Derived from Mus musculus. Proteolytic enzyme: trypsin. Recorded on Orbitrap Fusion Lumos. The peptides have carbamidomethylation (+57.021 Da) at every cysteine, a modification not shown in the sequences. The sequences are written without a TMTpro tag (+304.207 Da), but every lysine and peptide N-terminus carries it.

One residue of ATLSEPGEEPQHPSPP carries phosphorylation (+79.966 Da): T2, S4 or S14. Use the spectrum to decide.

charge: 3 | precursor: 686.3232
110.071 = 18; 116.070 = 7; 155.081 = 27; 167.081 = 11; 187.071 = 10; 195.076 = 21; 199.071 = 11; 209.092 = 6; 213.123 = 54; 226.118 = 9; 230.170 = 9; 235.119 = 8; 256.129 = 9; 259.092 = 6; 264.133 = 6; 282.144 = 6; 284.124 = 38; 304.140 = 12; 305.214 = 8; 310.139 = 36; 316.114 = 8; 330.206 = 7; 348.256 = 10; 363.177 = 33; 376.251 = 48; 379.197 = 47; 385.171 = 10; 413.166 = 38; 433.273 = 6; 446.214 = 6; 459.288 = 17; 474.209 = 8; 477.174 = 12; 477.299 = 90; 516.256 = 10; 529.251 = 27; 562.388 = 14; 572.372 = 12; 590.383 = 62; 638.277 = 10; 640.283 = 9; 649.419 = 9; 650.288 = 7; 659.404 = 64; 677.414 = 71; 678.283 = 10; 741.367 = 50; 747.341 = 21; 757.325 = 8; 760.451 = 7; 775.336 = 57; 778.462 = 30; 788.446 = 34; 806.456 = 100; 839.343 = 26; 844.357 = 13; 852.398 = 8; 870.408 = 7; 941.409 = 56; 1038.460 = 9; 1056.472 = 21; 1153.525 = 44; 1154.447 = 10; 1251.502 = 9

With the modification at S14, the peptide reads ATLSEPGEEPQHPS(ph)PP. A fit to b4+ at 677.414, b5+ at 806.456 and y7+ at 839.343 is obtained with S14 and not with S4. Evidence: b2+ at 477.299, b4+ at 677.414 and b5+ at 806.456. Fits S14. Does not fit T2.

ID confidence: very high, 99%
Assigned peaks:
- imm H, 110.071
- y1+, 116.070
- PG internal, 155.081
- GE internal, 187.071
- y2+, 213.123
- PQ internal, 226.118
- HP internal, 235.119
- EE internal, 259.092
- y3-H3PO4+, 282.144
- EPG internal, 284.124
- intact tag, 305.214
- GEE internal, 316.114
- a1+, 348.256
- PQH internal, 363.177
- b1+, 376.251
- y4-H3PO4+, 379.197
- EPGE internal, 413.166
- b2-H2O+, 459.288
- y4+, 477.174
- b2+, 477.299
- y5-H3PO4+, 516.256
- a3+, 562.388
- b3-H2O+, 572.372
- b3+, 590.383
- PGEEPQ internal, 638.277
- a4+, 649.419
- b4-H2O+, 659.404
- b4+, 677.414
- y7-H3PO4+, 741.367
- a5+, 778.462
- b5-H2O+, 788.446
- b5+, 806.456
- y7+, 839.343
- y8-H3PO4+, 870.408
- y10-H3PO4+, 1056.472
- y11-H3PO4+, 1153.525
- y10+, 1154.447
- y11+, 1251.502